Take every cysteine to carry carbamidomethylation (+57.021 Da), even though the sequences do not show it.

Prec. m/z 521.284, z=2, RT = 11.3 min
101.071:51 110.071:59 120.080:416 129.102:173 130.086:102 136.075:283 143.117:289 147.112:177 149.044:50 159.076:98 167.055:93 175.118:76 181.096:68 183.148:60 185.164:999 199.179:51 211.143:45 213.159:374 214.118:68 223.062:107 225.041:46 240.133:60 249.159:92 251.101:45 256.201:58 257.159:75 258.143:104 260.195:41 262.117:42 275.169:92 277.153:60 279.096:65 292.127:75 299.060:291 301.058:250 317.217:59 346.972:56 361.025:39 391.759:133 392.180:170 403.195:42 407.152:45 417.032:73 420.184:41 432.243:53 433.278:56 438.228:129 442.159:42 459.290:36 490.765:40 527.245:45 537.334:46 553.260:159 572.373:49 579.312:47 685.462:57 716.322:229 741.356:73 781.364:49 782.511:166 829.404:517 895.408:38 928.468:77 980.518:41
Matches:
- LVLYDYQK (confident)
Molecular formula: C50H76N10O14; Calculated mass: 1040.5542 Da; Matched intensity: 54%; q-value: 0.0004; From protein: Nucleolar GTP-binding protein 2 (DDB_G0280289, Q54VK1); Position in protein: 449-456; Protein's organism: Dictyostelium discoideum
Fragment assignments:
m/z 101.071: Imm-Q
m/z 129.102: y1-H2O
m/z 130.086: y1-NH3
m/z 136.075: Imm-Y
m/z 147.112: y1
m/z 185.164: a2
m/z 213.159: b2
m/z 249.159: internal LY-CO
m/z 251.101: internal YD-CO
m/z 257.159: y2-H2O
m/z 258.143: y2-NH3
m/z 275.169: y2
m/z 277.153: internal LY
m/z 279.096: internal YD
m/z 292.127: internal YQ
m/z 392.180: internal LYD
m/z 407.152: internal DYQ
m/z 438.228: y3
m/z 442.159: internal YDY
m/z 553.260: y4
m/z 716.322: y5
m/z 829.404: y6
m/z 928.468: y7

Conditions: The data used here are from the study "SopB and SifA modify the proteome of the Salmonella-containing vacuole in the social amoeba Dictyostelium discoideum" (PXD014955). Organisms in this study: Dictyostelium discoideum and Salmonella enterica subsp. enterica serovar Typhimurium str. 14028S. The sample: fraction: gel slice 3. Protease: trypsin. For these measurements the instrument was Q Exactive and fragmentation was done by HCD.